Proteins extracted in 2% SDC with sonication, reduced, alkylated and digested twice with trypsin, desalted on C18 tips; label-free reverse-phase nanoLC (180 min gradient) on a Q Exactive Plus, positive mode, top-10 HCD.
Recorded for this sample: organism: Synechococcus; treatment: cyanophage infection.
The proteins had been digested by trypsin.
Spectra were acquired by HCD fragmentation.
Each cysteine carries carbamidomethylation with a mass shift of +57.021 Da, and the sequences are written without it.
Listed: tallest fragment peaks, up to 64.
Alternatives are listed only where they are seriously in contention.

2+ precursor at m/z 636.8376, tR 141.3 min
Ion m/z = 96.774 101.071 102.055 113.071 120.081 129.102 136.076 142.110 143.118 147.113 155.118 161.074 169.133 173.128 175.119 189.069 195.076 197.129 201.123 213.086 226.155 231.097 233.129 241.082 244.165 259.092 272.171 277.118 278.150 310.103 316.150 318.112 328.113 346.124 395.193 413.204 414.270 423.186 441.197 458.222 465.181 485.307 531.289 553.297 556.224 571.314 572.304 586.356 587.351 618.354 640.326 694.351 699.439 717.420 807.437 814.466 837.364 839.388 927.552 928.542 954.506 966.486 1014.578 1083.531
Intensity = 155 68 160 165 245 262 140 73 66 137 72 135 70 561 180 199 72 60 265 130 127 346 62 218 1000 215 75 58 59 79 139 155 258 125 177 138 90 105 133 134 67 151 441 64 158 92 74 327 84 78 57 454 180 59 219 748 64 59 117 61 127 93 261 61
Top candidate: EESIDLTAGIPK - 0.99
Modified residues: none | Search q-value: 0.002 | Precursor neutral mass: 1271.661 Da | Order not fixed by the main ion series: G9-I10
Annotated peaks: 147.11 [y1] | 244.17 [y2] | 414.27 [y4] | 485.31 [y5] | 586.36 [y6] | 699.44 [y7] | 814.47 [y8] | 927.55 [y9] | 1014.58 [y10] | 259.09 [b2] | 346.12 [b3] | 129.10 [y1-H2O] | 226.16 [y2-H2O] | 241.08 [b2-H2O] | 328.11 [b3-H2O] | 441.20 [b4-H2O] | 556.22 [b5-H2O] | 102.06 [a1] | 231.10 [a2] | 173.13 [int. SI-CO] | 201.12 [int. SI] | 316.15 [int. SID]